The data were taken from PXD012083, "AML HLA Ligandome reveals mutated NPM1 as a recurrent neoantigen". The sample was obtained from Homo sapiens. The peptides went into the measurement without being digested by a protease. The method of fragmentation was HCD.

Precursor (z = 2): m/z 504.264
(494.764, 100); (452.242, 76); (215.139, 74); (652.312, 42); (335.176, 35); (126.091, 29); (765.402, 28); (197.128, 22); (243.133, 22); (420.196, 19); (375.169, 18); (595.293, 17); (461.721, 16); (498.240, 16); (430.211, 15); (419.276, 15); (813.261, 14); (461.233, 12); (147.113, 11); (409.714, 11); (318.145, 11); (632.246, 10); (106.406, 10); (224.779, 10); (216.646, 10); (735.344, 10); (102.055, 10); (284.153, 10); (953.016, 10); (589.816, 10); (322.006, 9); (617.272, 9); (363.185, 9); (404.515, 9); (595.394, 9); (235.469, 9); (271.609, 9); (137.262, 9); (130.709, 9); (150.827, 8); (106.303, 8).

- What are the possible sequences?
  {"ELLGPYGMK": "firm, 99%"}

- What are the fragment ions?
  a(1) (102.055), y(1) (147.113), a(2) (215.139), b(2) (243.133), y(3)-NH3 (318.145), y(3) (335.176), int GPYG (375.169), y(4) (498.240), y(5) (595.293), y(6) (652.312), y(7) (765.402)